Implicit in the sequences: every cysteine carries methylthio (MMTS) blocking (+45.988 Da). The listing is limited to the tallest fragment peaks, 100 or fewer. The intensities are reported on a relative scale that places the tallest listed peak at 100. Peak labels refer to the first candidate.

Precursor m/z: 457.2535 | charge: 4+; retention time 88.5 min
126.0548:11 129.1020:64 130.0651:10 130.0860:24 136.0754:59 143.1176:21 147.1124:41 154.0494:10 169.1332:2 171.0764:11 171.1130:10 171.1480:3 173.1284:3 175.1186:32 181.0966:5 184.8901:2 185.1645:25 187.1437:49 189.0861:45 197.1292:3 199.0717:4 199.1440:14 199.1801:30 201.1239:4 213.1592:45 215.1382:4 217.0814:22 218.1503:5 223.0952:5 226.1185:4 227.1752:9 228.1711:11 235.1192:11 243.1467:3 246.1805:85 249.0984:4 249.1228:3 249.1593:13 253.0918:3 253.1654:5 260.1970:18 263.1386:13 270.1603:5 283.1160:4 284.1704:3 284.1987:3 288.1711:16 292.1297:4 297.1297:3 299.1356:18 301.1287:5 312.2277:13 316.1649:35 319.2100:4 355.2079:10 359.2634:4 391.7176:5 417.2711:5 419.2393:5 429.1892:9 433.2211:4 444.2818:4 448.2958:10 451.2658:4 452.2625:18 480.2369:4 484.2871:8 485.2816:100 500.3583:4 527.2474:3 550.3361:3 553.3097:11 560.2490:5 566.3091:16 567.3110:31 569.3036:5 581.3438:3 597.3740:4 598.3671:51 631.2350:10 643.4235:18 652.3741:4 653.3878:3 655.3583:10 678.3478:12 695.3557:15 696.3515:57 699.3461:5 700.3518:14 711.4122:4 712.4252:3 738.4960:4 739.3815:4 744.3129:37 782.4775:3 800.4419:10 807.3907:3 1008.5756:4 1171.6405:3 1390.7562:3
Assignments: 129.1020 y1-H2O | 130.0860 y1-NH3 | 136.0754 immonium Y | 147.1124 y1 | 199.1801 a2 | 201.1239 y2-NH3 | 218.1503 y2 | 227.1752 b2 | 355.2079 y3 | 452.2625 y4 | 553.3097 y5 | 652.3741 y6 | 655.3583 b5 | 1008.5756 y9 | 1171.6405 y10
Candidate peptides:
1) LLYQHYLDKVTPHAK, probability 0.99
Calculated mass: 1824.9887 Da
Mass error: -2.1 ppm
Explained intensity: 21%
From protein: Protein RER1 (RER1, P25560)
Species: Saccharomyces cerevisiae
Observed mass: 1824.985 Da

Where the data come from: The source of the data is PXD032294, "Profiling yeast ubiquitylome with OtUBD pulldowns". The sample was prepared from Saccharomyces cerevisiae. Conditions of this sample: material: whole cell lysate, affinity pulldown eluate; medium: YPD; time: mid-exponential phase. Digestion of the proteins employed trypsin. Data were collected on Q Exactive.